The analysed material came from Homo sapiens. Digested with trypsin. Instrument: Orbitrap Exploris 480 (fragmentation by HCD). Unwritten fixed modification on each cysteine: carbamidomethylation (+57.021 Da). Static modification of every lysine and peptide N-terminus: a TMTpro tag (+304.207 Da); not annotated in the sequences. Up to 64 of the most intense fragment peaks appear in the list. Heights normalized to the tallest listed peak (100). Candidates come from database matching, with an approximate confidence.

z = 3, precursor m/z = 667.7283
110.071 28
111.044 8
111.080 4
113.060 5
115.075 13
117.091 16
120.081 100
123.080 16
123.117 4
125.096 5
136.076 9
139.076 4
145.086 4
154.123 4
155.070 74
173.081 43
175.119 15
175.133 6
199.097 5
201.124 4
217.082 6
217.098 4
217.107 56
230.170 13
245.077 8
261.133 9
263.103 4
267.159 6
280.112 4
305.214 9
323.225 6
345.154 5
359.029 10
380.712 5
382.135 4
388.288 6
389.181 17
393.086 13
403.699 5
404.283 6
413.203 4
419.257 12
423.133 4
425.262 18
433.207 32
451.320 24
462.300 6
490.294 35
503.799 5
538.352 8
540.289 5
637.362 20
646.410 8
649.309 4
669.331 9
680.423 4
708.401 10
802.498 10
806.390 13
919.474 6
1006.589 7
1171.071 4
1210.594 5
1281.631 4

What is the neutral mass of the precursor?
2000.163 Da, calculated as (m/z − 1.00728) × 3.

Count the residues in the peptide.
14 amino acid residues.

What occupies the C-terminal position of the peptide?
K, that is, lysine.

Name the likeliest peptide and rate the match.
VLEVGFGMAIAASK (99%)

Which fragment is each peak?
120.081 -> immonium F, 433.207 -> int(EVGF), 451.320 -> y1, 802.498 -> b5, 305.214 -> whole tag, 538.352 -> y2, 646.410 -> b3, 1006.589 -> b7, 404.283 -> b1, 680.423 -> y4